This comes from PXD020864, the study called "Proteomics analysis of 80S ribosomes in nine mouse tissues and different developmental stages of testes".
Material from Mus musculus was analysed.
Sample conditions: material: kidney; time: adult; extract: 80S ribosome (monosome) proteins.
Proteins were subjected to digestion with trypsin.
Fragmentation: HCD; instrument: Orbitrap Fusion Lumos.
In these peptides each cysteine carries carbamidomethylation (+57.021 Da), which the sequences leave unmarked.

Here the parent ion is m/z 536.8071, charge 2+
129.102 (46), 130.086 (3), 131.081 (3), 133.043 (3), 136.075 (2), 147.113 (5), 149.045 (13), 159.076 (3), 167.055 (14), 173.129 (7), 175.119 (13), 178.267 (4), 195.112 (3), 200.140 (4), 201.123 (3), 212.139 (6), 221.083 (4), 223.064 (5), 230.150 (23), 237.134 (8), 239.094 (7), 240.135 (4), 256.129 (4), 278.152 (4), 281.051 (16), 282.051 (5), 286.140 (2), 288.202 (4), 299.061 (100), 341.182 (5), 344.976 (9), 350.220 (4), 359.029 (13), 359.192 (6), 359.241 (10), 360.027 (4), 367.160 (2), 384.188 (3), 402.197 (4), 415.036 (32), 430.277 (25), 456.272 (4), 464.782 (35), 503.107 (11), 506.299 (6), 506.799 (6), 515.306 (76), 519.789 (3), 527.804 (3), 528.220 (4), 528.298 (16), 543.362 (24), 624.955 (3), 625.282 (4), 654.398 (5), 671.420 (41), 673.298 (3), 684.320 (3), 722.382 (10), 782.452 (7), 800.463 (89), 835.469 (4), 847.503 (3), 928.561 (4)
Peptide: (carb)-TKEQLAALR, highly likely, 85%
Calculated monoisotopic mass: 1071.6037 Da
Share of listed intensity explained: 36%
Protein match: ATPase inhibitor, mitochondrial (Atp5if1, O35143)
Organism: Mus musculus
Peak identities: y1+ 175.12, b2-NH3+ 256.13, y2+ 288.20, y3+ 359.24, b3-H2O+ 384.19, b3+ 402.20, y4+ 430.28, y8-NH3++ 456.27, y8++ 464.78, p-H2O++ 527.80, p-NH3++ 528.30, y5+ 543.36, y6-NH3+ 654.40, y6+ 671.42, y7-H2O+ 782.45, y7+ 800.46, y8+ 928.56